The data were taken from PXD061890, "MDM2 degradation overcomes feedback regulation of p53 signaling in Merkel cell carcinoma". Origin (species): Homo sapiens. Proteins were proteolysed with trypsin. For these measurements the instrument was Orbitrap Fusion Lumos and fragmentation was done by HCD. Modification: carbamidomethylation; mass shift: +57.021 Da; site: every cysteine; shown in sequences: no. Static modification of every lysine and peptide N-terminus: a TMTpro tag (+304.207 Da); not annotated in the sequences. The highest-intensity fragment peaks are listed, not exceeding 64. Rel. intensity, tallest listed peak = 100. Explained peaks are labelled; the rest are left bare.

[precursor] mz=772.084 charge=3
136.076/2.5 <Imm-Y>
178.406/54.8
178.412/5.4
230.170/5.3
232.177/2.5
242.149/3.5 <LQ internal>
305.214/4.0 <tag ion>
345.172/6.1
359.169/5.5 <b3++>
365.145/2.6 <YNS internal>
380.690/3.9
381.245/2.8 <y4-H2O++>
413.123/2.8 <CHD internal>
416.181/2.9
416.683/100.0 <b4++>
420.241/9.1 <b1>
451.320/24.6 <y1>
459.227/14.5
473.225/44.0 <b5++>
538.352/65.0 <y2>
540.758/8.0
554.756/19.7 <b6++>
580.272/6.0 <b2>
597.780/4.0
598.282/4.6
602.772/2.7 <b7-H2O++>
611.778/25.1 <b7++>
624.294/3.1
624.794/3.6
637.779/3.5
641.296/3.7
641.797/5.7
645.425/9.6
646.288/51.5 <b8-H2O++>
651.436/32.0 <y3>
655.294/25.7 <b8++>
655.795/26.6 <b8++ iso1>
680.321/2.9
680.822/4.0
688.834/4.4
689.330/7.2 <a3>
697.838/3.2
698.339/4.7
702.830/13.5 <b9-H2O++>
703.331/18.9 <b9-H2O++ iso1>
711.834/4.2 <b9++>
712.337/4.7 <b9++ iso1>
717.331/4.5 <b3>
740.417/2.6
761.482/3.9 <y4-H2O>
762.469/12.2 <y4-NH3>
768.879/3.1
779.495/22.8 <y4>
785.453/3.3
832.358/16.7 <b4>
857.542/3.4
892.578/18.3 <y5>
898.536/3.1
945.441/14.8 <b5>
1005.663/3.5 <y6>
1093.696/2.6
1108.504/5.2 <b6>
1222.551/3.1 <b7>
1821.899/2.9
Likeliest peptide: DCHDIYNSLLQLSK - 0.99
PTMs: only the fixed ones; Molecular formula: C89[13C]14H166N22[15N]4O31S; Theoretical neutral mass: 2313.2284 Da; Bonds covered: 13 of 13; From protein: Phosphatidylinositol-3,5-bisphosphate 3-phosphatase MTMR6 (MTMR6, Q9Y217); Residues: 87-100; Protein's organism: Homo sapiens; Observed mass: 2313.230 Da